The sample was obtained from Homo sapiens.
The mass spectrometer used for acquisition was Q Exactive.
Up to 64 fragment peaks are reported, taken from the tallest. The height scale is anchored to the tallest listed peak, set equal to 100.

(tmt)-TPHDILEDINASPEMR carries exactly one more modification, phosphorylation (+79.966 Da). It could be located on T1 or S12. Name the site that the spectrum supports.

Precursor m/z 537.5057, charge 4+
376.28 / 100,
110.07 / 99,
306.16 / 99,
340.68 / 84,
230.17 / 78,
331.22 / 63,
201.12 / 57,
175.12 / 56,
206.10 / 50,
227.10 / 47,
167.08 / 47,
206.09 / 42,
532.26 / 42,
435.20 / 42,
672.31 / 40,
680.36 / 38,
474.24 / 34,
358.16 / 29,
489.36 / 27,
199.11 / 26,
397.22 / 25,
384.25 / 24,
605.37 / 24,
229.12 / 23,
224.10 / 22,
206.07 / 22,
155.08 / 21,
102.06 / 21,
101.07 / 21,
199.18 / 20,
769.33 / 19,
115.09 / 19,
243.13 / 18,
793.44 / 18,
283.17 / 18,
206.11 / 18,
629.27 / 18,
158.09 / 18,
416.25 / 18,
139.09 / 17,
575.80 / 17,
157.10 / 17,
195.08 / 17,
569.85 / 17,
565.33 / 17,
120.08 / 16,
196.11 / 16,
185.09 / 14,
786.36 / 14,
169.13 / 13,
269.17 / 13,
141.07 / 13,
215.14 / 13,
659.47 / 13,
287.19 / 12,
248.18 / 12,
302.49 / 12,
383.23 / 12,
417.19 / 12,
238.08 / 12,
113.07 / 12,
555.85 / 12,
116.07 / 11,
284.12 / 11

A fit to b1 at 331.22, b4^2 at 340.68 and b5^2 at 397.22 is obtained with S12 and not with T1. The site turns out to be S12: (tmt)-TPHDILEDINAS(ph)PEMR.

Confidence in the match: confident, 99%
Peaks accounted for: 102.06: E immonium, 110.07: H immonium, 158.09: y1-NH3, 175.12: y1, 230.17: tag ion, 283.17: b3^2, 306.16: y2, 331.22: b1, 340.68: b4^2, 358.16: int LED, 397.22: b5^2, 417.19: y3-H2O, 435.20: y3, 532.26: y4, 565.33: b3, 575.80: b8^2, 672.31: y6-H3PO4, 680.36: b4, 786.36: y7-H3PO4, 793.44: b5